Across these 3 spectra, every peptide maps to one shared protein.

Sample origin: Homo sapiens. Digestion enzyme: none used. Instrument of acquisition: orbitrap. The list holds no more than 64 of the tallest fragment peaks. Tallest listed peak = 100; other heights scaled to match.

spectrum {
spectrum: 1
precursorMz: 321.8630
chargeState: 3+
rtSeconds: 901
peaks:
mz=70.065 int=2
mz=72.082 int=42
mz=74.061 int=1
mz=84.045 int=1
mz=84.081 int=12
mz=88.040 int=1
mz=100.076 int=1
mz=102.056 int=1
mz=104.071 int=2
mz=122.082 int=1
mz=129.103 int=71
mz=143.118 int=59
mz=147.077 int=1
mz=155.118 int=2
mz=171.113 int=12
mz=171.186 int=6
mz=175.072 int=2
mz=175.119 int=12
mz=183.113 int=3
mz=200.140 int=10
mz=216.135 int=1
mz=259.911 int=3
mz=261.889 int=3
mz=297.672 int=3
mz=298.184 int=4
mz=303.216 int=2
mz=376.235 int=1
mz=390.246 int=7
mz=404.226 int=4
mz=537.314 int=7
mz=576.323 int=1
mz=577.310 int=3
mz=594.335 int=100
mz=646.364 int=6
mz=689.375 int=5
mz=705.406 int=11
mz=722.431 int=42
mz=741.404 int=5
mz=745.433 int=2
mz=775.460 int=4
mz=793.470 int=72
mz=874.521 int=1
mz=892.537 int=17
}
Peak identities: y1 +R 175.119 | y2 +K 303.216 | y3 +S 390.246 | y4 +F 537.314 | y5 +G 594.335 | y5^2+ 297.672 | y6 +K 722.431 | y7 +A 793.470 | y8 +V 892.537 | y8^3+ 298.184 | b2 +AV 171.113 | y5-H2O 576.323 | y5-NH3 577.310 | y6-NH3 705.406 | y7-H2O 775.460 | y8-H2O 874.521 | a2 143.118 | internal-AK 200.140 | internal-SK 216.135 | Imm-V 72.082 | Imm-K-NH3 84.081
Top hit: AVAKGFSKR (secure, 99%)

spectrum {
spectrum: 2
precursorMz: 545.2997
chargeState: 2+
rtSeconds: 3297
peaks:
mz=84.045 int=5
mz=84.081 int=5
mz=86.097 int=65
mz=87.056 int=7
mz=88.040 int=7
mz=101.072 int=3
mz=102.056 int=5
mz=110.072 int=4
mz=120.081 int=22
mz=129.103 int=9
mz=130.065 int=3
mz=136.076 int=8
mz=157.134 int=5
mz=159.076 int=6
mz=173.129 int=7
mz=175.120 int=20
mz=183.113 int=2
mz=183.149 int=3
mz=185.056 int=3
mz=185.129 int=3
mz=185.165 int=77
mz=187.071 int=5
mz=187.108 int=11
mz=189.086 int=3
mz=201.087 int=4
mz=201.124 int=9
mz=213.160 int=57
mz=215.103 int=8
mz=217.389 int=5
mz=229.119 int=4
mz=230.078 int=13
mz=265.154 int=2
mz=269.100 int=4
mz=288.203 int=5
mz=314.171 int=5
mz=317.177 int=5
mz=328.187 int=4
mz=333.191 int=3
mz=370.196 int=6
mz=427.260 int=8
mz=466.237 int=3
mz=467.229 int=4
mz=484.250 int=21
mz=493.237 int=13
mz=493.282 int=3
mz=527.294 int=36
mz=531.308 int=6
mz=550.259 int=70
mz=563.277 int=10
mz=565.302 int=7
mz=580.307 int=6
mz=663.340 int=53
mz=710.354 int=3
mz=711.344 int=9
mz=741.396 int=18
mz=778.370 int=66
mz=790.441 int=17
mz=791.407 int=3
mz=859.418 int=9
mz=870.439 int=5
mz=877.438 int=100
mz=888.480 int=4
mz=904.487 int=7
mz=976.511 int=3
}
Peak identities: y1 +R 175.120 | y5 493.237 | y6 +G 550.259 | y7 +L 663.340 | y8 +D 778.370 | y9 +V 877.438 | y10 +V 976.511 | b2 +LV 213.160 | b4 +VD 427.260 | a2 185.165 | internal-VD-CO 187.108 | internal-DL-CO 201.124 | internal-VD 215.103 | internal-DL 229.119 | internal-VVD 314.171 | internal-VDL 328.187 | Imm-L/I 86.097 | Imm-D 88.040
Top hit: LVVDLGGSSSR (secure, 99%)

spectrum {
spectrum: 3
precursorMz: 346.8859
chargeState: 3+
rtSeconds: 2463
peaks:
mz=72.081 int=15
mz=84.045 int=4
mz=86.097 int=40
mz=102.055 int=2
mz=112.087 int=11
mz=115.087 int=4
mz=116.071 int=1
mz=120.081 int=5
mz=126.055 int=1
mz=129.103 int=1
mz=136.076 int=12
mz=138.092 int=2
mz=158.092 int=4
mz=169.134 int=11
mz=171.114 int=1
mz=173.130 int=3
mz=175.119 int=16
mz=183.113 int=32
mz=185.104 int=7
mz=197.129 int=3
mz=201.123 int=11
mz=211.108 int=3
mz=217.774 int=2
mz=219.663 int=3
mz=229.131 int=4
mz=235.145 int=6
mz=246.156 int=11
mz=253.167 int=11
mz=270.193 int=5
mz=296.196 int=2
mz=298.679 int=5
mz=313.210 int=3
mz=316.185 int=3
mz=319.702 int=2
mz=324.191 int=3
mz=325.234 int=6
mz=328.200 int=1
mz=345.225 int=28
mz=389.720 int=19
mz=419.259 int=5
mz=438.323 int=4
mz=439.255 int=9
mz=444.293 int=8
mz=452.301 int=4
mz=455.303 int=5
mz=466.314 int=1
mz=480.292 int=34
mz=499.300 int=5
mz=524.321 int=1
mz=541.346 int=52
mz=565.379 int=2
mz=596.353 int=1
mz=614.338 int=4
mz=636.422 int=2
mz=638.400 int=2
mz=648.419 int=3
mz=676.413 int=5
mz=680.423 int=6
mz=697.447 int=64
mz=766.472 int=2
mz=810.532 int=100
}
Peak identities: y1 +R 175.119 | y2 +A 246.156 | y3 +V 345.225 | y4 +V 444.293 | y5 +P 541.346 | y6 +R 697.447 | y7 +L 810.532 | y8^2+ +V 455.303 | y1-NH3 158.092 | y2-NH3 229.131 | y3-NH3 328.200 | y5-NH3 524.321 | y6-NH3 680.423 | b2-H2O 211.108 | b3-H2O 324.191 | b4-H2O 480.292 | b6-H2O 676.413 | a1 102.055 | a2 201.123 | internal-PV-CO 169.134 | internal-VA 171.114 | internal-PV 197.129 | internal-LR 270.193 | internal-PVV 296.196 | internal-RPVV 452.301 | internal-VLRP 466.314 | Imm-V 72.081 | Imm-E-H2O 84.045 | Imm-L/I 86.097 | Imm-R-NH3 112.087
Top hit: EVLRPVVAR (secure, 99%)

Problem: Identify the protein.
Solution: Regulator of G-protein signaling 12 (RGS12, O14924).

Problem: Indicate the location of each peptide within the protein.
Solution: LVVDLGGSSSR (439-449), EVLRPVVAR (1058-1066), AVAKGFSKR (1236-1244).

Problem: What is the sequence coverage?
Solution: 2%, that is 29 of 1447 residues.